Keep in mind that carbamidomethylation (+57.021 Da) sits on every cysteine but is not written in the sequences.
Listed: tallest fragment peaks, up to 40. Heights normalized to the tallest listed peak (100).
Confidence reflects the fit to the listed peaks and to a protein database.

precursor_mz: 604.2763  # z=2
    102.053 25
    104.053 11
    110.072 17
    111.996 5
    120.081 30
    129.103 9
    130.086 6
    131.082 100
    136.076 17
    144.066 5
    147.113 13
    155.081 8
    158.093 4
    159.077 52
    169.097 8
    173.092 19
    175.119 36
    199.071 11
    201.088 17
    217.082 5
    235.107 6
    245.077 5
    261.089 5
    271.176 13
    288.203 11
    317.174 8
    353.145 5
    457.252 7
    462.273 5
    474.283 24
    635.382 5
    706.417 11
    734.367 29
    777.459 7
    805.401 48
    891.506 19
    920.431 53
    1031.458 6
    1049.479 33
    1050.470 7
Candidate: SAEDAMEWIR [99%]
Molecular formula: C51H78N14O18S | Precursor error: +3.4 ppm | Explained intensity: 68% | Bond coverage: 7 of 9 | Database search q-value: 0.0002 | Protein: (Fe-S)-binding protein (TPE_1245, S5ZU81) | Measured neutral mass: 1206.538 Da | Stretches of unproven order: S1-A2, M6-E7
Fragment annotation: 104.053 -> immonium M; 131.082 -> a2; 158.093 -> y1-NH3; 159.077 -> b2; 173.092 -> int AE-CO; 175.119 -> y1; 201.088 -> int AE; 217.082 -> int ED-CO; 245.077 -> int ED; 261.089 -> int ME; 271.176 -> y2-NH3; 288.203 -> y2; 457.252 -> y3-NH3; 474.283 -> y3; 734.367 -> y5; 805.401 -> y6; 920.431 -> y7; 1031.458 -> y8-H2O; 1049.479 -> y8

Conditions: Experimental condition: organism: Treponema pedis; material: cell pellet. Peptides were produced with trypsin as the protease. The peptides were measured on Q Exactive.